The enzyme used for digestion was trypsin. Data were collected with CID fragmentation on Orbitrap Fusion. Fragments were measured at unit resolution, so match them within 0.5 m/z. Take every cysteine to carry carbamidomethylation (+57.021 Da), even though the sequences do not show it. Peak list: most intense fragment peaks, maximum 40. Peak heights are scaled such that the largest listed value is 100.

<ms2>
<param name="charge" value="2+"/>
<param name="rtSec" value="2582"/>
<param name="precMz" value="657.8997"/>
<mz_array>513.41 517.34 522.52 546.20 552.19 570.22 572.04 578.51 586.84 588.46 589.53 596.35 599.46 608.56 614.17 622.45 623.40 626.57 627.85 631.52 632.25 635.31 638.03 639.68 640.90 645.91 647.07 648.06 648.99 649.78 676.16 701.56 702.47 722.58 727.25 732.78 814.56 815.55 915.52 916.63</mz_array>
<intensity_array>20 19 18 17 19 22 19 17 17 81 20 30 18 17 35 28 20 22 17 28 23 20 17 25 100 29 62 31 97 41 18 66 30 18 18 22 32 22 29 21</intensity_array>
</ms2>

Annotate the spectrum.
y4 (517.34), y5 (588.46), y6 (701.56), y7 (814.56), y8 (915.52), y9^2 (522.52), y11^2 (622.45), b6 (614.17), b7 (727.25), b6-H2O (596.35), parent-H2O^2 (648.99), y5 13C (589.53), y6 13C (702.47), y7 13C (815.55), y8 13C (916.63)

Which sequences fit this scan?
AAEQTIIATLRK [high]

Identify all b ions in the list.
b6 and b7.

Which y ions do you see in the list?
y4, y5, y6, y7, y8, y9 and y11.

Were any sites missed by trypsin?
1, located after R11.

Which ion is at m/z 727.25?
That peak, m/z 727.25, is b7: the first 7 residues (AAEQTII), charge 1+.